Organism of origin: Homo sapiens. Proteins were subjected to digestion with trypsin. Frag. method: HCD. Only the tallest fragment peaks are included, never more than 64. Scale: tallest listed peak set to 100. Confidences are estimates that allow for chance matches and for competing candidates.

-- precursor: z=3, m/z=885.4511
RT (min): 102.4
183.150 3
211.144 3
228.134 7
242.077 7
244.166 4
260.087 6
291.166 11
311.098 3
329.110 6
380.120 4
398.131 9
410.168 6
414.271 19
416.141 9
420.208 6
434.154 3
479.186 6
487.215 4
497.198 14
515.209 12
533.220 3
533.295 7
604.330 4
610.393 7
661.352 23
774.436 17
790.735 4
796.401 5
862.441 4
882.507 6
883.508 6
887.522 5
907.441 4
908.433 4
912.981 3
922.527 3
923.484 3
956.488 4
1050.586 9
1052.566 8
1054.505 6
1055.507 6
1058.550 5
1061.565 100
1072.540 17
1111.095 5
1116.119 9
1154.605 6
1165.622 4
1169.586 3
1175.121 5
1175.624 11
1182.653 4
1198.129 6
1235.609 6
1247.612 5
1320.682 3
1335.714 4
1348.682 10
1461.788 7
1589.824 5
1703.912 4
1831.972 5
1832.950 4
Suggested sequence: DGSSSVPLSFARDGLDYILGALESGK
Confidence in the match: 99%
Source protein: Nucleolar MIF4G domain-containing protein 1 (NOM1, Q5C9Z4); Position in protein: 202-227; Order taken from the database: D1-S3, P7-L8, F10-D13, G14-L15, S24-K26
Explained peaks:
183.150 3 "internal-PL-28"
211.144 3 "internal-PL"
228.134 7 "?"
242.077 7 "b3-18"
244.166 4 "?"
260.087 6 "b3"
291.166 11 "y3"
311.098 3 "?"
329.110 6 "b4-18"
380.120 4 "?"
398.131 9 "?"
410.168 6 "?"
414.271 19 "?"
416.141 9 "b5-18"
420.208 6 "y4"
434.154 3 "b5"
479.186 6 "?"
487.215 4 "?"
497.198 14 "?"
515.209 12 "b6-18"
533.220 3 "b6"
533.295 7 "y5"
604.330 4 "y6"
610.393 7 "?"
661.352 23 "y7"
774.436 17 "y8"
790.735 4 "?"
796.401 5 "?"
862.441 4 "?"
882.507 6 "?"
883.508 6 "?"
887.522 5 "y9"
907.441 4 "?"
908.433 4 "?"
912.981 3 "y17(2+)"
922.527 3 "?"
923.484 3 "?"
956.488 4 "y18(2+)"
1050.586 9 "y10"
1052.566 8 "y20-18(2+)"
1054.505 6 "?"
1055.507 6 "?"
1058.550 5 "?"
1061.565 100 "y20(2+)"
1072.540 17 "?"
1111.095 5 "y21(2+)"
1116.119 9 "?"
1154.605 6 "y22(2+)"
1165.622 4 "y11"
1169.586 3 "?"
1175.121 5 "?"
1175.624 11 "?"
1182.653 4 "?"
1198.129 6 "y23(2+)"
1235.609 6 "?"
1247.612 5 "?"
1320.682 3 "?"
1335.714 4 "y13"
1348.682 10 "?"
1461.788 7 "?"
1589.824 5 "y15-17"
1703.912 4 "?"
1831.972 5 "?"
1832.950 4 "?"